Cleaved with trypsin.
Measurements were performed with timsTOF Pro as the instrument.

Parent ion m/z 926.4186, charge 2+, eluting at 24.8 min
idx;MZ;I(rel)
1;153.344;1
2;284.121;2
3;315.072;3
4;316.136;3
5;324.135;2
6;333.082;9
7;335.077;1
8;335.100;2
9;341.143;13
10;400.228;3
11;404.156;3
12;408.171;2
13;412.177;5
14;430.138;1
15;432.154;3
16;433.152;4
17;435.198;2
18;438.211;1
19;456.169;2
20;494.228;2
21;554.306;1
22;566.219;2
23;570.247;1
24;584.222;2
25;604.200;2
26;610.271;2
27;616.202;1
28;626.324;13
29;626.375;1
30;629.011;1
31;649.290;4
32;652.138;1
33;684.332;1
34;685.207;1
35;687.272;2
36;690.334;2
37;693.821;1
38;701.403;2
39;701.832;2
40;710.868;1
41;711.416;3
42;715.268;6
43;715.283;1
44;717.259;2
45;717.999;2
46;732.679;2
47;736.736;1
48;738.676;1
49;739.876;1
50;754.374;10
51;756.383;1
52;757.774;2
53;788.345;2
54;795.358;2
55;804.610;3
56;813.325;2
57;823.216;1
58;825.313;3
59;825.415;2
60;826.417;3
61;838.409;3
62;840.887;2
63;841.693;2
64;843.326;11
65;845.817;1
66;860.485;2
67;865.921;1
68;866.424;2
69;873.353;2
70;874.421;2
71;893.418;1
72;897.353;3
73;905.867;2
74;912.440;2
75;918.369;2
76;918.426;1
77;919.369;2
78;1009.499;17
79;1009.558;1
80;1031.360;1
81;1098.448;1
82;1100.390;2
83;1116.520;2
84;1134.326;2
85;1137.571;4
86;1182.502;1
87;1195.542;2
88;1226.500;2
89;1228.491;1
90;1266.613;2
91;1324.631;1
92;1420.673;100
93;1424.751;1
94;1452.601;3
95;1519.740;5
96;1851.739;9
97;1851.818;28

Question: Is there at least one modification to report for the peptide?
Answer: Yes, modified as follows: carbamidomethylation on C3.

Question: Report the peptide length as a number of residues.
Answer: Residues: 17.

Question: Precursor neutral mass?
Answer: 1850.823 Da = 2 × (m/z − 1.00728).

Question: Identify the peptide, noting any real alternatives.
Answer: GDC[Carbamidomethyl]VPGEQPSAQPEPQR
Reliability: firm, 99%

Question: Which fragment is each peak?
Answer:
| m/z | ion |
|---|---|
| 400.228 | y3 |
| 626.324 | y5 |
| 754.374 | y6 |
| 825.415 | y7 |
| 912.440 | y8 |
| 1009.499 | y9 |
| 1137.571 | y10 |
| 1266.613 | y11 |
| 1420.673 | y13 |
| 1519.740 | y14 |
| 333.082 | b3 |
| 432.154 | b4 |
| 715.268 | b7 |
| 843.326 | b8 |
| 1098.448 | b11 |
| 1226.500 | b12 |
| 1452.601 | b14 |
| 701.832 | y13-H2O²⁺ |
| 315.072 | b3-H2O |
| 825.313 | b8-H2O |
| 404.156 | a4 |
| 687.272 | a7 |
| 1851.818 | parent |
| 284.121 | internal-PGE |
| 412.177 | internal-PGEQ |

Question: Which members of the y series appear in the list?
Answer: y3, y5, y6, y7, y8, y9, y10, y11, y13 and y14.